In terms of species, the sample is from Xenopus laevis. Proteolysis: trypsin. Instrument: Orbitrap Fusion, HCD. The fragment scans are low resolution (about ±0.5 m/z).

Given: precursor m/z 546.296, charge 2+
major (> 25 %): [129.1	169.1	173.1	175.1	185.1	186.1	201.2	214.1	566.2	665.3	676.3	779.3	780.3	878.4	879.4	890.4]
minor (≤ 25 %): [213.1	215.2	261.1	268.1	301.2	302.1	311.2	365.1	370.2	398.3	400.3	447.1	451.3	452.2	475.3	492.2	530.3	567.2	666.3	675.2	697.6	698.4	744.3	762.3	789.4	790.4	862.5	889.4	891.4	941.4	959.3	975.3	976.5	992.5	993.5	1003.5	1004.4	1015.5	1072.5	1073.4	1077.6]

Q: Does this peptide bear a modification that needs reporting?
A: No, there is none to report.

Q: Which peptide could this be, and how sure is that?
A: VNVNVDYIR (confidence 0.99)

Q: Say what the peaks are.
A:
- y1+, 175.1
- a2+, 186.1
- b2+, 214.1
- y3+, 451.3
- y4+, 566.2
- y4+ M+1, 567.2
- y5+, 665.3
- y5+ M+1, 666.3
- y6+, 779.3
- y6+ M+1, 780.3
- y7+, 878.4
- y7+ M+1, 879.4
- a8+, 889.4
- y8+, 992.5
- y8+ M+1, 993.5

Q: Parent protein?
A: Staphylococcal nuclease domain-containing protein (snd1.L, A0A8J0ULR2), residues 412 to 420; the same sequence is also encoded elsewhere (other genes: 3).

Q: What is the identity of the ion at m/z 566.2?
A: At m/z 566.2 the ion is y4+, which denotes the last 4 residues (DYIR), charge 1+.

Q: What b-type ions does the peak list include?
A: b2.

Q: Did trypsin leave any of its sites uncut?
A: Zero.